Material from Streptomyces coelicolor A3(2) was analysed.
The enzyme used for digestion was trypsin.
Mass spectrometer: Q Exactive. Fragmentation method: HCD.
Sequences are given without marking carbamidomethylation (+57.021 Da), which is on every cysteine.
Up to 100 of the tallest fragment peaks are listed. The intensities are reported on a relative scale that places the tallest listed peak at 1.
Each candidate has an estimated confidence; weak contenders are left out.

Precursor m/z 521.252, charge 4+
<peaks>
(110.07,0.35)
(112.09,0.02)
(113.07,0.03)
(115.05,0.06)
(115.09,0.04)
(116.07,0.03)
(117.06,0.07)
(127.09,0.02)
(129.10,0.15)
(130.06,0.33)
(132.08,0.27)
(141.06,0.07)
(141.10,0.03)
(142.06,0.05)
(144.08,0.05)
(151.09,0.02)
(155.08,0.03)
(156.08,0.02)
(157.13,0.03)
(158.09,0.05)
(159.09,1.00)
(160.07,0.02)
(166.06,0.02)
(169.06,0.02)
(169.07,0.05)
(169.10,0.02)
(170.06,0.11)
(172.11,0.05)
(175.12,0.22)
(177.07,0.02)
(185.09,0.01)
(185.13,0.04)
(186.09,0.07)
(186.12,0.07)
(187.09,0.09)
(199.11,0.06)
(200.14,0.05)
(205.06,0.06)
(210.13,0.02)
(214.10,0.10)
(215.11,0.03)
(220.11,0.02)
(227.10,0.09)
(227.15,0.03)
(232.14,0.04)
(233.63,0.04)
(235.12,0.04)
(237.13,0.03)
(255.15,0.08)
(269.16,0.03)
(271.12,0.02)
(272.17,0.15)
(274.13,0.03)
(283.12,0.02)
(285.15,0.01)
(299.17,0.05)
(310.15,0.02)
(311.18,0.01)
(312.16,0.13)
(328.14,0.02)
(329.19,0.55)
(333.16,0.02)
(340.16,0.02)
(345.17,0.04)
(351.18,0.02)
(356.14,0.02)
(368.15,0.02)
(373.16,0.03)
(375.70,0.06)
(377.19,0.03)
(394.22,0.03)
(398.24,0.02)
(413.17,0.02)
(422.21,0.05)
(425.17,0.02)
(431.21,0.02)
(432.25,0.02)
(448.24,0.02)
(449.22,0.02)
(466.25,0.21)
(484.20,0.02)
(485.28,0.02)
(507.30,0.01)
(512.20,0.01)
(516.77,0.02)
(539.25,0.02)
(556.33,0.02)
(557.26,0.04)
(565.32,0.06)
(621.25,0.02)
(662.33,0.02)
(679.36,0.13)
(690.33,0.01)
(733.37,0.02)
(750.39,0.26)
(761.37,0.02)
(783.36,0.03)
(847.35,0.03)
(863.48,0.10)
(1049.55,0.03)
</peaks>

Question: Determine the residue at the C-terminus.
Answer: Arginine, i.e. R.

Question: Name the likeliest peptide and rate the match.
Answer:
1) M[Oxidation]GSGKGSPEWWIANVHPGR	99%

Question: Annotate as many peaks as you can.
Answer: 110.07 H immonium; 112.09 R-NH3 immonium; 127.09 int PG-CO; 141.06 b2-CH4SO; 155.08 int PG; 157.13 int IA-CO; 158.09 y1-NH3; 159.09 W immonium; 175.12 y1; 177.07 a2; 185.09 int SP; 185.13 int IA; 186.09 int AN; 186.12 int GK; 199.11 int PE-CO; 205.06 b2; 215.11 y2-NH3; 227.10 int PE; 232.14 y2; 233.63 y4²⁺; 235.12 int HP; 237.13 int VH; 285.15 int ANV; 299.17 int IAN; 311.18 y3-H2O; 312.16 y3-NH3; 329.19 y3; 345.17 int WW-CO; 351.18 int NVH; 373.16 int WW; 375.70 y7²⁺; 398.24 int IANV; 422.21 int ANVH; 432.25 y8²⁺; 448.24 y4-H2O; 449.22 y4-NH3; 466.25 y4; 516.77 y9-NH3²⁺; 557.26 b7-CH4SO; 565.32 y5; 662.33 y6-NH3; 679.36 y6; 733.37 y7-NH3; 750.39 y7; 783.36 b9-CH4SO; 847.35 b9; 863.48 y8; 1049.55 y9

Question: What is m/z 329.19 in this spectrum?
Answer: m/z 329.19 represents y3, namely the last 3 residues (PGR), charge 1+.